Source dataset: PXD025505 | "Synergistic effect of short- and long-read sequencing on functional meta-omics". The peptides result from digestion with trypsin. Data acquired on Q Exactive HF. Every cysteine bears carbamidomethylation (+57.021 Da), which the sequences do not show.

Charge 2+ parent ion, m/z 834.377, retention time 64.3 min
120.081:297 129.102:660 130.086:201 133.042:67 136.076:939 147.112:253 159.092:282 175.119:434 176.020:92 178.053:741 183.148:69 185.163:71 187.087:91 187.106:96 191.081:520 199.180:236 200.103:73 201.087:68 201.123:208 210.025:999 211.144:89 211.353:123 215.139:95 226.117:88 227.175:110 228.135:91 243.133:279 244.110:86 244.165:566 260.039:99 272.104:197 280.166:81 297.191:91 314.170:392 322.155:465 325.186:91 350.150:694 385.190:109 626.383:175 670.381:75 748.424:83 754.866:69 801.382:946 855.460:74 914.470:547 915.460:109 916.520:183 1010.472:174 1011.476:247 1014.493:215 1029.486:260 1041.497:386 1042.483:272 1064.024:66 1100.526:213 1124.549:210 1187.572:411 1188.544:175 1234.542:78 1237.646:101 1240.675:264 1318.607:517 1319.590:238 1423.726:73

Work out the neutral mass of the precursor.
First m/z − 1.00728, then × 2: 1666.739 Da.

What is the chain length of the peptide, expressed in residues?
15 amino acid residues.

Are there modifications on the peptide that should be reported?
None.

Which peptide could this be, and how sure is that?
YWMSADLPNASAADR (99%)

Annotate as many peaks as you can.
136.076 immonium Y, 159.092 immonium W, 175.119 y1, 322.155 a2, 325.186 LPN internal, 350.150 b2, 801.382 y8, 914.470 y9, 1011.476 y10-H2O, 1029.486 y10, 1100.526 y11, 1187.572 y12, 1318.607 y13